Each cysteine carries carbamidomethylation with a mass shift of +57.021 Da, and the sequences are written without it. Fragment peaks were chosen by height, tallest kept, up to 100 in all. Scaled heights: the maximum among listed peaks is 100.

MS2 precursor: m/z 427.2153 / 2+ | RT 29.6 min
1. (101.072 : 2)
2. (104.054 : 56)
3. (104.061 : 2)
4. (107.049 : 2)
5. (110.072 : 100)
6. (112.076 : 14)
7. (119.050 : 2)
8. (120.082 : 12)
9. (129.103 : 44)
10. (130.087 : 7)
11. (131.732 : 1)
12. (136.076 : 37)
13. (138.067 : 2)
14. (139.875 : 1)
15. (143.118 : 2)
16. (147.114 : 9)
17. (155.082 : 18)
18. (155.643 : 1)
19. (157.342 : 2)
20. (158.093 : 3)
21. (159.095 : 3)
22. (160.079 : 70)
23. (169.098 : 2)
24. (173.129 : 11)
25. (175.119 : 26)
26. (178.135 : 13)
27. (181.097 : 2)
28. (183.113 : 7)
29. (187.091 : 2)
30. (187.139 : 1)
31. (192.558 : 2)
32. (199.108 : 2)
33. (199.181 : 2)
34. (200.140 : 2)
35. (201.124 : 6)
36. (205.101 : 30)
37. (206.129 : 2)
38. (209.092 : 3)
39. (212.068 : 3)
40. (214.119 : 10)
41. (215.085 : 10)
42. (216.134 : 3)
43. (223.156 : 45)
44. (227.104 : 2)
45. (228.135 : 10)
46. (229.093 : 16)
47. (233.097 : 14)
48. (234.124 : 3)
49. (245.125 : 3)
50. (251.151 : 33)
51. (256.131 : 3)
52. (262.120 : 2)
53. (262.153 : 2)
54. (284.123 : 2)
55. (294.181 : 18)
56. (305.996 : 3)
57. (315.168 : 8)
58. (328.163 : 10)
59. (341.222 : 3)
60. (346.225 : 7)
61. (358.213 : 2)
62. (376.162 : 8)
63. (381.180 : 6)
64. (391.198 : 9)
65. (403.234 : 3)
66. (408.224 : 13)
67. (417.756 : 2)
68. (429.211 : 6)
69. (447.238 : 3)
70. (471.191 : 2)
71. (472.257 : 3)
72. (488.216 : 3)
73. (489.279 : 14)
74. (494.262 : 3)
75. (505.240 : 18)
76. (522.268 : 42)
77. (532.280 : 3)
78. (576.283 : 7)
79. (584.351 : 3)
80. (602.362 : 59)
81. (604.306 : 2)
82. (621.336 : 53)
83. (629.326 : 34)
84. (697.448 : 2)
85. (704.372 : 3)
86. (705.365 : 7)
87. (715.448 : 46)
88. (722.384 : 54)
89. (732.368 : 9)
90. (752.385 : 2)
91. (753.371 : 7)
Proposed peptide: MTVNNFK
Posterior probability: 99%
PTMs: none | Organism: Clostridioides difficile | Neutral mass: 852.416 Da
Matched peaks:
104.05: M immonium
120.08: F immonium
129.10: y1-H2O+
130.09: y1-NH3+
147.11: y1+
205.10: a2+
215.09: b2-H2O+
233.10: b2+
294.18: y2+
315.17: internal-TVN
328.16: internal-VNN
376.16: internal-NNF
391.20: y3-NH3+
408.22: y3+
429.21: internal-TVNN
505.24: y4-NH3+
522.27: y4+
604.31: y5-NH3+
621.34: y5+
704.37: y6-H2O+
722.38: y6+

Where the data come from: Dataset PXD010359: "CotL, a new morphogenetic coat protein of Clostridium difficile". The sample derives from Clostridioides difficile 630. Conditions of this sample: strain: 630; material: spores; extract: total spore proteins, urea 8 M. Proteolysis: trypsin. The instrument in this experiment was Q Exactive HF; ions were fragmented by HCD.